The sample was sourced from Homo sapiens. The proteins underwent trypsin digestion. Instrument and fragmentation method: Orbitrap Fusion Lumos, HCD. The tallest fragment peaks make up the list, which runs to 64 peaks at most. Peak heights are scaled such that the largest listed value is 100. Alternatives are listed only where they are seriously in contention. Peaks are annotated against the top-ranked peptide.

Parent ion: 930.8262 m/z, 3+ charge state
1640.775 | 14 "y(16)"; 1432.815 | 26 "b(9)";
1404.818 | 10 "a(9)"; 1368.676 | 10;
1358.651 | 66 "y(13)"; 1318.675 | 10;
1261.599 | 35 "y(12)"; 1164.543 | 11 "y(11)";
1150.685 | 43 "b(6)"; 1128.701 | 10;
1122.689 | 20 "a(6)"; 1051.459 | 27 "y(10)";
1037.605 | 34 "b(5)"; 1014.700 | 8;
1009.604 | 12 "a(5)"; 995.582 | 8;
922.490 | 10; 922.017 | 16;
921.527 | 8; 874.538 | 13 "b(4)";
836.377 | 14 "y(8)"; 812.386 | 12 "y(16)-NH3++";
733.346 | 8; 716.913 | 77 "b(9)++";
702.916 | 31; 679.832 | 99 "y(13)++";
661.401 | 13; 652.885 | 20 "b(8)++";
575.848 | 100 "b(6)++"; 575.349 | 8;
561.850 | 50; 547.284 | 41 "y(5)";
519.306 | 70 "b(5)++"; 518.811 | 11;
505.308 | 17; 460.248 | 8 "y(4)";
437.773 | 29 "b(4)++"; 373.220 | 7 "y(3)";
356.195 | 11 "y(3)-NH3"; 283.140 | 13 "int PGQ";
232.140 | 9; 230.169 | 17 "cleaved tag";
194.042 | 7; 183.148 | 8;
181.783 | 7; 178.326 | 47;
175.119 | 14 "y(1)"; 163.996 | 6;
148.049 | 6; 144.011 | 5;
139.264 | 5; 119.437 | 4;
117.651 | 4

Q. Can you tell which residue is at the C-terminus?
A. Arginine, R.

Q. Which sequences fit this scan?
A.
1. (tmt)-TGK(tmt)EYIPGQPPLSQSSDSSPTR, probability 99%

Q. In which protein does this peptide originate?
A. Bifunctional glutamate/proline--tRNA ligase (EPRS1, P07814), residues 868 to 889.